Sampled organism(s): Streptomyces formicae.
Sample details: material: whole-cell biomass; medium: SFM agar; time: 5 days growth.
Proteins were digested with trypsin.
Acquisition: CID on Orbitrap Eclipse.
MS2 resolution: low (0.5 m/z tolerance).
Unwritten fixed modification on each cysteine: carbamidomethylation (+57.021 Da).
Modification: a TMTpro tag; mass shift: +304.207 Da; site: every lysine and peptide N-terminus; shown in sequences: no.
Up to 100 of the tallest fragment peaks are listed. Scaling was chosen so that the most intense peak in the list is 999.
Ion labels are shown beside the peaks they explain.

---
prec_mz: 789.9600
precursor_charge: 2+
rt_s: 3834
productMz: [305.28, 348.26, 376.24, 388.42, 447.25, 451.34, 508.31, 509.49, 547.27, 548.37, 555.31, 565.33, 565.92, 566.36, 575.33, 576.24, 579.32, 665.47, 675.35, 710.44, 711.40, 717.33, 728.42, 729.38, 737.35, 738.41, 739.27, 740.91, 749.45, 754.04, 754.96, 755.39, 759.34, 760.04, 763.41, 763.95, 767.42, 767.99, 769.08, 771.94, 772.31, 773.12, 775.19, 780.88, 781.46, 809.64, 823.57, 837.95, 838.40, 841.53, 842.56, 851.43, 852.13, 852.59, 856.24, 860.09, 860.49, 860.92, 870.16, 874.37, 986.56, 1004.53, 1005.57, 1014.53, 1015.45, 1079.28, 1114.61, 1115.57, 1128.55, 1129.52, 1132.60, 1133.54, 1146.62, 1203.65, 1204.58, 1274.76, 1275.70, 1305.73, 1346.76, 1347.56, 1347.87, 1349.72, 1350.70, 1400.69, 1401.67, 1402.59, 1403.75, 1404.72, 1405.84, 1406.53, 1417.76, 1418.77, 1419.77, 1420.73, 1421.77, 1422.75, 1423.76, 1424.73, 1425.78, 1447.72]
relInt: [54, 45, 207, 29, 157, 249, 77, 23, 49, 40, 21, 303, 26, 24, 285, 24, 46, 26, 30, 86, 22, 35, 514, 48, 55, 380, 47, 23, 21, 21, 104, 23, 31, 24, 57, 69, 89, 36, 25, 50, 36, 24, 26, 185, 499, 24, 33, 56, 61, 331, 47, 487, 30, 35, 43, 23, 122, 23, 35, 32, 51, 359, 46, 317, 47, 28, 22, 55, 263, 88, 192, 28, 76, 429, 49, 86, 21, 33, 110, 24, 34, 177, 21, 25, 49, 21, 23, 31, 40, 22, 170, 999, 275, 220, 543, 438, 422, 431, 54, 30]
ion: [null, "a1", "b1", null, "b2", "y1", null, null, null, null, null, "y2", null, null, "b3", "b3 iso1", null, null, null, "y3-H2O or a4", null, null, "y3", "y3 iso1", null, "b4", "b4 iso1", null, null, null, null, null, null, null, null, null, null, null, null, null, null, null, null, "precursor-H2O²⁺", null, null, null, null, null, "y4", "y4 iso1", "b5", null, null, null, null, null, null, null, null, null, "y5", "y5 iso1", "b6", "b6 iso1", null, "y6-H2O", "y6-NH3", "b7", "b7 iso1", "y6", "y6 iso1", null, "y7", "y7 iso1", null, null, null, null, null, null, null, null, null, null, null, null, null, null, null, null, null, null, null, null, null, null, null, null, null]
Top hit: AAQYLYNK [99%]
Modifications: only the fixed ones
Formula: C61[13C]14H117N13[15N]4O19
Monoisotopic mass: 1577.9063 Da
Matched intensity: 44%
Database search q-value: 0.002
Termini: one end was not made by the enzyme
Residues whose order the peaks leave open: none